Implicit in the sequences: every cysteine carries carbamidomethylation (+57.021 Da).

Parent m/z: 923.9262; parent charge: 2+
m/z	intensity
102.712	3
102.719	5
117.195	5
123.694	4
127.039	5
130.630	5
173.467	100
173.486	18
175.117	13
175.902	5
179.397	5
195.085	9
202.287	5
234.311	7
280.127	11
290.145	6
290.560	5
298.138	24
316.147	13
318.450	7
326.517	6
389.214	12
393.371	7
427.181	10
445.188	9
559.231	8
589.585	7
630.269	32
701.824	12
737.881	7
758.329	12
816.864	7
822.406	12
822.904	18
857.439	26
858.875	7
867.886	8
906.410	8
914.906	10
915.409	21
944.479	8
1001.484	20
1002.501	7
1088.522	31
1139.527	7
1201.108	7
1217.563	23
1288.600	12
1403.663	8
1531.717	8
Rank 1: (+42.01)-ATTENAESGSPENKVDR
Est. probability: 0.99
Modified residues: acetylation on the N-terminus
Chemical formula: C73H119N23O33
Calculated mass: 1845.8341 Da
Error: +2.0 ppm
Intensity explained: 49%
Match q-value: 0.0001
Source protein: Density-regulated protein (H4Q32_025989, A0ABQ8MBJ7)
Organism: Labeo rohita
Observed mass: 1845.838 Da
Order not fixed by the main ion series: A1-T2, P11-K14
Annotated peaks: 175.117 (y(1)), 290.145 (y(2)), 298.138 (b(3)-H2O), 316.147 (b(3)), 389.214 (y(3)), 427.181 (b(4)-H2O), 445.188 (b(4)), 559.231 (b(5)), 630.269 (b(6)), 701.824 (y(13)^2), 816.864 (y(15)^2), 857.439 (y(7)), 858.875 (y(16)-NH3^2), 914.906 (p-H2O^2), 915.409 (p-NH3^2), 944.479 (y(8)), 1001.484 (y(9)), 1088.522 (y(10)), 1217.563 (y(11)), 1288.600 (y(12))

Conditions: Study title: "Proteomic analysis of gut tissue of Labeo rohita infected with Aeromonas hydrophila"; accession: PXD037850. Origin (species): Labeo rohita. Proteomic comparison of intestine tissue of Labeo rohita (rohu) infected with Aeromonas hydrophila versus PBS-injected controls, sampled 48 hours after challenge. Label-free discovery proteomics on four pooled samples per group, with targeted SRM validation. Sample details: material: intestine tissue; treatment: vehicle (PBS injection); time: 48 hours post infection. The digest was prepared with trypsin. Mass spectrometer: Orbitrap Fusion. Fragmentation method: HCD.